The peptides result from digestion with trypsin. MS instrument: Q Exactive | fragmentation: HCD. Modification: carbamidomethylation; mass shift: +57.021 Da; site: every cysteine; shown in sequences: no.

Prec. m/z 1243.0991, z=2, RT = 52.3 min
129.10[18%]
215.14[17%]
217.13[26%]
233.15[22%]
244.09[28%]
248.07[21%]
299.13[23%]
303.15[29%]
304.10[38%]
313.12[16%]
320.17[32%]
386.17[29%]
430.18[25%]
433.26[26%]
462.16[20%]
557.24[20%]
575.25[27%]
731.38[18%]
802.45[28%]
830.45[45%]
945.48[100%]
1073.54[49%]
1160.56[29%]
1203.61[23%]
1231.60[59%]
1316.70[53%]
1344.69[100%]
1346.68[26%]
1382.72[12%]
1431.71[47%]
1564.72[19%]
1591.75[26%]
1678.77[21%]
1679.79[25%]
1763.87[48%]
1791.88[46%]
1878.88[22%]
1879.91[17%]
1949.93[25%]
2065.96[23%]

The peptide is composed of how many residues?
23 residues in total.

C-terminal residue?
Threonine, written T.

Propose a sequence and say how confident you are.
YRLPSNVDQSALSCSLSADGMLT, near certain

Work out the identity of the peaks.
215.14 -> y2-H2O; 233.15 -> y2; 244.09 -> int DQ; 248.07 -> int SC; 299.13 -> int PSN; 303.15 -> b2-NH3; 304.10 -> int DGM; 320.17 -> b2; 433.26 -> b3; 731.38 -> b6; 802.45 -> a7; 830.45 -> b7; 945.48 -> b8; 1073.54 -> b9; 1160.56 -> b10; 1203.61 -> a11; 1231.60 -> b11; 1316.70 -> a12; 1344.69 -> b12; 1431.71 -> b13; 1591.75 -> b14; 1763.87 -> a16; 1791.88 -> b16; 1878.88 -> b17; 1949.93 -> b18